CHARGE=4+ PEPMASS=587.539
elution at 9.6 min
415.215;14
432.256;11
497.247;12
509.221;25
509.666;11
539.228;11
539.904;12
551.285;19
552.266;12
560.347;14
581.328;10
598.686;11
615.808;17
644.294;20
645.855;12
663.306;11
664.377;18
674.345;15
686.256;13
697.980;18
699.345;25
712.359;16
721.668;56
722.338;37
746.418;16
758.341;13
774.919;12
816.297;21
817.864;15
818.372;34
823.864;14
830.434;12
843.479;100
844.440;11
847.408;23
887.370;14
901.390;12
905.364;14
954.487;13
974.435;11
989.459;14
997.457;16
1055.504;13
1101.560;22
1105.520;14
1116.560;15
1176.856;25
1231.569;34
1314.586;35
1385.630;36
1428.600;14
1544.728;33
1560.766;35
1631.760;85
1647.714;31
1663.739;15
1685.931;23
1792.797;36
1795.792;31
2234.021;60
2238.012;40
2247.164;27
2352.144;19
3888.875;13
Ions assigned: y3 = 432.256, y4 = 560.347, y5 = 746.418, y6 = 843.479, y8 = 1101.560, y8(2+) = 551.285, y9(2+) = 615.808, y13(2+) = 817.864, y15 = 1792.797, y17(2+) = 989.459, y18(3+) = 697.980, y19(3+) = 721.668, y20 = 2234.021
Likeliest peptide: LAANGKSADCSVEEEPWKREK (99%)
Mods: none; Calculated monoisotopic mass: 2346.1274 Da; Share of listed intensity explained: 28%; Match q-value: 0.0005; Source protein: Excitatory amino acid transporter 2 (Slc1a2, P43006); Protein positions: 552-572; Taxon: Mus musculus

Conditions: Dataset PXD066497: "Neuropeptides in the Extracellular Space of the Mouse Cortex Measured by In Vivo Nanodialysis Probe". The sample is from Mus musculus. Protease treatment was omitted before the peptides were measured. These spectra were measured on timsTOF Pro.